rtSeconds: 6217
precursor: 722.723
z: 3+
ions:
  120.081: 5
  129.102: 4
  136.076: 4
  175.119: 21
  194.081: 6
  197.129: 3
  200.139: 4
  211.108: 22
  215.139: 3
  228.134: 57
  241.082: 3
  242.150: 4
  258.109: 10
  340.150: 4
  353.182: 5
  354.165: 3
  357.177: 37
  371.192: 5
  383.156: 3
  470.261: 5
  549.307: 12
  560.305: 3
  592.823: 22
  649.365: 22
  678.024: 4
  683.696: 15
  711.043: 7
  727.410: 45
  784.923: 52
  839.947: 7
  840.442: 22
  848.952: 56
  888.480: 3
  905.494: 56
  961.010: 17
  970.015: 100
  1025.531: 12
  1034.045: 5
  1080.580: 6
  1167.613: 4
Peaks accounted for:
ion	m/z
y16(2+)	970.015
b2	228.134
y14(2+)	848.952
y15(2+)	905.494
y13(2+)	784.923
y12(2+)	727.410
b3	357.177
y14-NH3(2+)	840.442
y11(2+)	649.365
b2-NH3	211.108
y10(2+)	592.823
y1	175.119
y16-H2O(2+)	961.010
y9(2+)	549.307
y17-NH3(2+)	1025.531
internal QE	258.109
y14-H2O(2+)	839.947
y9-NH3	1080.580
y17(2+)	1034.045
internal QEL	371.192
b4	470.261
internal QEL-H2O	353.182
b3-NH3	340.150
a2	200.139
y10-NH3	1167.613
internal LQ	242.150
Peptide call: VQELQDK[Formyl]LSPLAQELRDR (very likely)
Mods: formylation on K7 | Formula: C92H156N28O32 | Calculated monoisotopic mass: 2165.1440 Da | Matched intensity: 90% | Observed mass: 2165.147 Da | Residues whose order the peaks leave open: P10-D17

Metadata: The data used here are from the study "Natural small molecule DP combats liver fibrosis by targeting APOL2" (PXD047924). The material is from Homo sapiens. Recorded for this sample: strain: LX-2; material: hepatic stellate cell lysate (in vitro labeling); comparison: 20 µM DP-PT probe versus 20 µM DP-PT probe plus 100 µM DP. Proteolytic enzyme: trypsin. Note that the data were acquired on Q Exactive with HCD fragmentation.